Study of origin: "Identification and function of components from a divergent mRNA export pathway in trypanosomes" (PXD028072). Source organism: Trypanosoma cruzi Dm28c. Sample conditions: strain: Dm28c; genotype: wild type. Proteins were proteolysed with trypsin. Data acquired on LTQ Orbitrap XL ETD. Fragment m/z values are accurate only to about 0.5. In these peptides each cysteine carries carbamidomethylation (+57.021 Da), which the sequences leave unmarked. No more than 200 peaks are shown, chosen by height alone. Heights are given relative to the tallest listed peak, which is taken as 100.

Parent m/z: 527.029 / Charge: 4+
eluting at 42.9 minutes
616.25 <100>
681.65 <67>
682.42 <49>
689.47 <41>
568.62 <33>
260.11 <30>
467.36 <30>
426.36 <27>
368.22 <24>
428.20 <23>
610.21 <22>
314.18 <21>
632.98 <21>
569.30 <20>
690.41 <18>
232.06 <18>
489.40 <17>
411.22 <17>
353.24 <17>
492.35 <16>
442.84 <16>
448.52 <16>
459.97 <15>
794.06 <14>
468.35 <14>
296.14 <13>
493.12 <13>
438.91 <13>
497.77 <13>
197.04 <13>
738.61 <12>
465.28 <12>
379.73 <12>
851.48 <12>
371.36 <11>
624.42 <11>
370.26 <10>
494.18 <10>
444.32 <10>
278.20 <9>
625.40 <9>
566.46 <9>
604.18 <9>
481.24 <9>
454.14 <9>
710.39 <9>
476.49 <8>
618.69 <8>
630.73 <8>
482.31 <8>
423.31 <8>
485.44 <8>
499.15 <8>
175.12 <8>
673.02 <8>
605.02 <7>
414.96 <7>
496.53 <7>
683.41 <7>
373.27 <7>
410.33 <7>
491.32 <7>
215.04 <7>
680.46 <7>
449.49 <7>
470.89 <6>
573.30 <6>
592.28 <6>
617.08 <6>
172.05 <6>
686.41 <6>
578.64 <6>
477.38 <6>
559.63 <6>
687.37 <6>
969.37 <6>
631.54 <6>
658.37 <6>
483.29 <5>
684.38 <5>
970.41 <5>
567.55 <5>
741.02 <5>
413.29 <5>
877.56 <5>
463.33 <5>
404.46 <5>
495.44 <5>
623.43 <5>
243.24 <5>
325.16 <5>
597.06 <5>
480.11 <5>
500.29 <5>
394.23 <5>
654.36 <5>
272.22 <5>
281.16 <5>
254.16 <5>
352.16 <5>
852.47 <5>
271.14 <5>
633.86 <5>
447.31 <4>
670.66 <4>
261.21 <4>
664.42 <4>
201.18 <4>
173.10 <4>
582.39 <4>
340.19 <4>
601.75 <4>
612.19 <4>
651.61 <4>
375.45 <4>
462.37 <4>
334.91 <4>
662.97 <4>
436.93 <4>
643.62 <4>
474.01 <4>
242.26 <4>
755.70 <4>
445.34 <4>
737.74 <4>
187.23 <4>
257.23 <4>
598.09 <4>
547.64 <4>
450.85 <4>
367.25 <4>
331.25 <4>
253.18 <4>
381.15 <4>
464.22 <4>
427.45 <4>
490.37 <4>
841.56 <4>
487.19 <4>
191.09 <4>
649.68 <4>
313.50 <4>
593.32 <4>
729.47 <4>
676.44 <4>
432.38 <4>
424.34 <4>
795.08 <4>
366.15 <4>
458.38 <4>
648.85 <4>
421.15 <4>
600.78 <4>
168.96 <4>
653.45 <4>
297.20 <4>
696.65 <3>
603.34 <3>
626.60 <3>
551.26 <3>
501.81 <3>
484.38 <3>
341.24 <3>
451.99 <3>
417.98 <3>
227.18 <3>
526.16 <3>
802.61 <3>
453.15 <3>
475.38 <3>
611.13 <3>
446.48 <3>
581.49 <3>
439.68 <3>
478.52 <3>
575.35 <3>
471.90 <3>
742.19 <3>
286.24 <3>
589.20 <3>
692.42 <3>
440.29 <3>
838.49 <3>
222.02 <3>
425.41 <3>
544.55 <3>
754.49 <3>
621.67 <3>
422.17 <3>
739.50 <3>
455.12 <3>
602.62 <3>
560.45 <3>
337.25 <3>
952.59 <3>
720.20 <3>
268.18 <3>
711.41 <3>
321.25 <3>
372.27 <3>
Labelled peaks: 851.48 is y7; 426.36 is y7++; 379.73 is y10+++ +PST; 689.47 is y12++ +IE; 738.61 is y13++ +P; 710.39 is b6-NH3; 232.06 is a2; 260.11 is y2 or b2; 568.62 is y10++ or b10-H2O++; 616.25 is y16+++ or b16+++; 711.41 is b6-NH3 13C; 852.47 is y7 13C
Peptide call: CVLEKPIEPSTPEIHDLK
Confidence: 98%
Modified residues: only the fixed ones; Calculated mass: 2104.0874 Da; Explained intensity: 19%; Cleavages seen: 4 of 17; Protein match: Uncharacterized protein (TCDM_02643, V5BQQ6); Organism: Trypanosoma cruzi; Neutral mass: 2104.087 Da; Residues whose order the peaks leave open: C1-K5, I7-E8, P9-T11, P12-K18